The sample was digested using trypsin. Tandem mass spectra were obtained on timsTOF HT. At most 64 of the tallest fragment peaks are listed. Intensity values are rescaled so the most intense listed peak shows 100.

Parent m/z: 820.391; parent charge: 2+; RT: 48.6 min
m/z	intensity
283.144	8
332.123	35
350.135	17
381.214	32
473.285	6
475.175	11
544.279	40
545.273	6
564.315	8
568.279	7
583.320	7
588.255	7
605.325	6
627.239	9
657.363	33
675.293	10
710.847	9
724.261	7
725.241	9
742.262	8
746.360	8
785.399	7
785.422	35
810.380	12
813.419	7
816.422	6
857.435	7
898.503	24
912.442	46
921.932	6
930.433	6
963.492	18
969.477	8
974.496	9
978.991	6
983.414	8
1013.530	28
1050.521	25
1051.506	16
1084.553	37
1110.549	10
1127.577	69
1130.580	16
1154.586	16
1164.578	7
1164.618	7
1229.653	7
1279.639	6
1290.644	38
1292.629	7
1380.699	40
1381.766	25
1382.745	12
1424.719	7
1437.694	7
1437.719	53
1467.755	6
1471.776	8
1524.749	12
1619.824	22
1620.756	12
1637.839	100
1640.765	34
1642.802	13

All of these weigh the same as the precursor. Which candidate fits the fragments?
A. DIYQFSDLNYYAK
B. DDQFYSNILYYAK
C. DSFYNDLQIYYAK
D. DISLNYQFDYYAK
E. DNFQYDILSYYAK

C (DSFYNDLQIYYAK). How many b and y ions match? 3 for A, 5 for B, 14 for C, 3 for D and 4 for E.

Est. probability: 99%
Assigned peaks:
  332.123 b3-H2O
  350.135 b3
  381.214 y3
  544.279 y4
  568.279 int(QIYY)
  627.239 b5
  657.363 y5
  710.847 y11-NH3^2
  724.261 b6-H2O
  725.241 b6-NH3
  742.262 b6
  785.422 y6
  898.503 y7
  983.414 b8
  1013.530 y8
  1110.549 y9-NH3
  1127.577 y9
  1290.644 y10
  1437.694 y11
  1524.749 y12